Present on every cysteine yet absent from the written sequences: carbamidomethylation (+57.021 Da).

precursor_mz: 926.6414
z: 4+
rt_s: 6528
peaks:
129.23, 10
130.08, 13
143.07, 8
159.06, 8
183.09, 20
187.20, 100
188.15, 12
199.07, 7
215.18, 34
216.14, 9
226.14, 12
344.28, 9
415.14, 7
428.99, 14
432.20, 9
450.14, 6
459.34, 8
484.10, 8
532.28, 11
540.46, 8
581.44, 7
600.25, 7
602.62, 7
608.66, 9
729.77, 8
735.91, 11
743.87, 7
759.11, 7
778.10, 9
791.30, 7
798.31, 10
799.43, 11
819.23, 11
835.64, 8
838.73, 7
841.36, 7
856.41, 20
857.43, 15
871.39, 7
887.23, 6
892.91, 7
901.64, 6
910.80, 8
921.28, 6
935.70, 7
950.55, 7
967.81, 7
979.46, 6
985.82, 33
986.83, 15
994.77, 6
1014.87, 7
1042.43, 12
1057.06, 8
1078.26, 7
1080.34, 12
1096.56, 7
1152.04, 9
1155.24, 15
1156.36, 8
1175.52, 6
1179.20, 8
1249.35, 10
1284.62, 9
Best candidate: TLEPIPKEENAEEDDES[Phospho]EWS[Phospho]DDEPEVVREK (85%) or T[Phospho]LEPIPKEENAEEDDESEWS[Phospho]DDEPEVVREK (5%)
The fragments leave the site open.
Formula: C149H229N37O69P2; Calculated mass: 3702.5023 Da; Precursor error: +9.2 ppm; Intensity explained: 37%; Bonds covered: 6 of 29; From protein: Ribosome-associated complex subunit SSZ1 (SSZ1, P38788); Protein positions: 461-490
Interpreted peaks (top candidate):
- 129.23: y(1)-H2O
- 130.08: y(1)-NH3
- 159.06: imm W
- 187.20: a(2)
- 215.18: b(2)
- 344.28: b(3)
- 428.99: y(7)++
- 432.20: y(3)
- 608.66: y(10)++
- 735.91: y(12)-H3PO4++
- 798.31: b(14)++
- 985.82: y(8) or y(24)-H3PO4+++
- 1284.62: y(11)-H3PO4

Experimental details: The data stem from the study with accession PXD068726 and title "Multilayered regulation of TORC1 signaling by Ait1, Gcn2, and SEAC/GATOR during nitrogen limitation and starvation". Source organism: Saccharomyces cerevisiae. The sample was digested using trypsin. MS used: Orbitrap Fusion Lumos. Expect fragment mass errors of up to 0.5 m/z.